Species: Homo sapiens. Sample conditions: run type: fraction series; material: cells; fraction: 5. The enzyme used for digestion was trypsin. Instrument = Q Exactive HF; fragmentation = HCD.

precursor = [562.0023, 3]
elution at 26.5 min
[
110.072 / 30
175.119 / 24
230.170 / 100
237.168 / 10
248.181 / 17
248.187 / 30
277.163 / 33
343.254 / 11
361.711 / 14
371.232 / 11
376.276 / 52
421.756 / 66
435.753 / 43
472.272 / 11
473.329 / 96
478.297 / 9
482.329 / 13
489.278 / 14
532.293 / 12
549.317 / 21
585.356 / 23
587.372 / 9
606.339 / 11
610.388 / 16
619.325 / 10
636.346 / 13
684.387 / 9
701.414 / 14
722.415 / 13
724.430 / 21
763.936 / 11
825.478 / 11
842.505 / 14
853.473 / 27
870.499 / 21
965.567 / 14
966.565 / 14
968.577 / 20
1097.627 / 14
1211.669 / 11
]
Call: [TMT6plex]-IRQNEINNPK[TMT6plex] - 0.99
PTMs: a TMT 6/10/11-plex tag on the N-terminus and a TMT 6/10/11-plex tag on K10
Elemental formula: C67[13C]8H128N20[15N]2O21
Precursor error: +1.0 ppm
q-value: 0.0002
Source protein: Splicing factor 3A subunit 1 (SF3A1, Q15459)
Location: 71-80
Peak assignments:
ion	m/z
cleaved tag	230.170
y2	473.329
y1	376.276
b5^2+	435.753
b5-NH3	853.473
b7^2+	549.317
b4-NH3	724.430
b5	870.499
b3-NH3	610.388
y4	701.414
b6-NH3	966.565
b6-H2O	965.567
prec^2+	842.505
b7	1097.627
b2-NH3	482.329
b8^2+	606.339
y6^2+	472.272
b4^2+	371.232
b1	343.254
b8	1211.669
y2^2+	237.168
y3	587.372
y4-NH3	684.387